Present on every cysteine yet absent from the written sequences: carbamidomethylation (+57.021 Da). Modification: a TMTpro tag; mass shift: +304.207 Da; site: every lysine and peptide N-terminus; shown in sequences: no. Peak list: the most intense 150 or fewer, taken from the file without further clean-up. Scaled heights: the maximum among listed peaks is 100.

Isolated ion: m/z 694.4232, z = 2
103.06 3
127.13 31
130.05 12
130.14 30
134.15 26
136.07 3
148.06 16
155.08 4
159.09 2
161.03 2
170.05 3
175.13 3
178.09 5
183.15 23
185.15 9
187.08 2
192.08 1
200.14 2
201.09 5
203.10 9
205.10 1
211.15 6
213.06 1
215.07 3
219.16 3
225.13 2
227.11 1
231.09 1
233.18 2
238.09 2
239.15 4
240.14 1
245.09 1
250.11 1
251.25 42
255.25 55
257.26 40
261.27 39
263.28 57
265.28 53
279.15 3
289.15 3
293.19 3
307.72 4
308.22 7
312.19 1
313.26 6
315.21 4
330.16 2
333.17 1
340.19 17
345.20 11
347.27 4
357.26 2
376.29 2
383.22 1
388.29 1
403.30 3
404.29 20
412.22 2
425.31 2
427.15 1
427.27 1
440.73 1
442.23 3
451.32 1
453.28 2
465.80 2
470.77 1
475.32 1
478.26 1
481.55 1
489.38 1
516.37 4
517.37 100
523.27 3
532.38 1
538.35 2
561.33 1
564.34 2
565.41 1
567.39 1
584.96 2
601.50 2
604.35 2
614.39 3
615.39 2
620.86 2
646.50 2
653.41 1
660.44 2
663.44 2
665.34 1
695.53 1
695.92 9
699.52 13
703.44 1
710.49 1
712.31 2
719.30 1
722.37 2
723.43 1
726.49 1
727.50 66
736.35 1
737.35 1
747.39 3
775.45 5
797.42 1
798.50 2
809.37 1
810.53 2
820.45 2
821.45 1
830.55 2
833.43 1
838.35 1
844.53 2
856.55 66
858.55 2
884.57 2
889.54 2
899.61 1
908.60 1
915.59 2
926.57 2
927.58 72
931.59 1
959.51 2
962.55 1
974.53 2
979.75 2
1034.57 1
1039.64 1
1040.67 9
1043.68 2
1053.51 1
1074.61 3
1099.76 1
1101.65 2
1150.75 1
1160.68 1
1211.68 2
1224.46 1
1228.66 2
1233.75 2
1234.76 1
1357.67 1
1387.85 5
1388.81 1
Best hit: VLPLEALVTE 0.98
Elemental formula: C58[13C]7H111N11[15N]2O19 | Precursor mass error: +1.7 ppm | Matched intensity: 42% | Bonds covered: 7 of 9 | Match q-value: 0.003 | Measured neutral mass: 1386.832 Da | Cleavage: one end was not made by the enzyme | Order not shown by the fragments: P3-L4, V8-T9
Fragment matches: tag reporter = 127.13 | y1-H2O = 130.05 | tag reporter = 130.14 | tag reporter = 134.15 | y1 = 148.06 | y3-H2O = 330.16 | a1 = 376.29 | b1 = 404.29 | a2 = 489.38 | b2 = 517.37 | b4 = 727.50 | b5 = 856.55 | b6 = 927.58 | b7 = 1040.67

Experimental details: Species of origin: Cricetulus griseus. Conditions of this sample: run type: fraction series; strain: CHO-K1 GS; material: cells; extract: tryptic peptides, high pH reversed-phase fraction; fraction: fraction 2. Protein digestion was performed with trypsin. Recorded on timsTOF Pro.